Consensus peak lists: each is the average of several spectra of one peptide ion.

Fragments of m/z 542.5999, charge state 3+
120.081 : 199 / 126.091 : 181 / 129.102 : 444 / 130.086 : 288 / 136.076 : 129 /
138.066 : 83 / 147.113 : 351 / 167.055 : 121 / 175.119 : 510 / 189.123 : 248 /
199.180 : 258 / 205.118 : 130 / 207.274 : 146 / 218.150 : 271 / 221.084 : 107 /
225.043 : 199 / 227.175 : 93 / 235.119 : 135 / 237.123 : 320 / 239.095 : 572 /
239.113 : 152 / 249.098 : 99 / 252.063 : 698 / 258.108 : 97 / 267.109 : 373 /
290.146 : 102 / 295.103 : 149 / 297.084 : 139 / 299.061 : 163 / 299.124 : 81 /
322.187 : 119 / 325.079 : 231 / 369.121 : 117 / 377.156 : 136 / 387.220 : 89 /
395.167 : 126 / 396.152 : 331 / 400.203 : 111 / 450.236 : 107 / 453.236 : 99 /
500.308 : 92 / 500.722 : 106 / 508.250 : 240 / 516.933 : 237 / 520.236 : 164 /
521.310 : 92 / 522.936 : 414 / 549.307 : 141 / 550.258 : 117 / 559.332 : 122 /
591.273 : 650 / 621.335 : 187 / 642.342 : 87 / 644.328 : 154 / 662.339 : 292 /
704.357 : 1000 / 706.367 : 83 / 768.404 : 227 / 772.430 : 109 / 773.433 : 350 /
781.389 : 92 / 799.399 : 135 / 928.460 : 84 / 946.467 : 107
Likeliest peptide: H(+0.98)EQ(+0.98)IIFHC(+57.02)QAGKR
Confidence in the match: very low
Alternative assignments: H(+0.98)EQIIFHC(+57.02)Q(+0.98)AGKR - very low; M(+15.99)KAFDLHRMAFDK - very low
Peak annotations for the first candidate: y1 = 175.119 | y5 = 559.332 | y9-NH3²⁺ = 550.258 | Imm-F = 120.081

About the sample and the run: Source species: Escherichia coli. Tandem mass spectra were obtained by HCD.